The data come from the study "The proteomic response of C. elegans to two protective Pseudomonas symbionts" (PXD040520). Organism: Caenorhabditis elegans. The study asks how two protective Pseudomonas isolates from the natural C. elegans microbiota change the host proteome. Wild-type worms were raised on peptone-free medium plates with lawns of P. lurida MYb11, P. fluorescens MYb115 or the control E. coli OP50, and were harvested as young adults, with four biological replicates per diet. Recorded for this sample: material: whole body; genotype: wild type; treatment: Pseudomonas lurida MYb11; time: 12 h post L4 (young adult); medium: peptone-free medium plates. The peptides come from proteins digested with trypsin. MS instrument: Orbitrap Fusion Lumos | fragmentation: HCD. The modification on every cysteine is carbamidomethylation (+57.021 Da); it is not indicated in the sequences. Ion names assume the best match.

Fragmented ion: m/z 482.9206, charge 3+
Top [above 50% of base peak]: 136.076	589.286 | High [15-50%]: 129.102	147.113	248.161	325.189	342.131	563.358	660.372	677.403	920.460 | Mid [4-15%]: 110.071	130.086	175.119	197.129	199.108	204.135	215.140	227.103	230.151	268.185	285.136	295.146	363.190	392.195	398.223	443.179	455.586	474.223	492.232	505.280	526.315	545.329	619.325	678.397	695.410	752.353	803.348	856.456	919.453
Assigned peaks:
  147.113 y1 +K
  248.161 y2 +T
  363.190 y3 +D
  492.232 y4 +E
  589.286 y5 +P
  295.146 y5(2+)
  752.353 y6 +Y
  695.410 b6
  129.102 y1-H2O
  130.086 y1-NH3
  230.151 y2-H2O
  474.223 y4-H2O
  563.358 b5-H2O
  677.403 b6-H2O
  215.140 a2
  199.108 int(PE-CO)
  227.103 int(PE)
  325.189 int(PIN)
  342.131 int(PED)
  443.179 int(PEDT)
  136.076 imm. Y
What it could be:
#1 ELKPINYPEDTK (confidence 0.99)
Mods: none | Molecular formula: C65H103N15O22 | Monoisotopic mass: 1445.7402 Da | Explained intensity: 69% | Cleavages seen: 6 of 11 | Taxon: Caenorhabditis elegans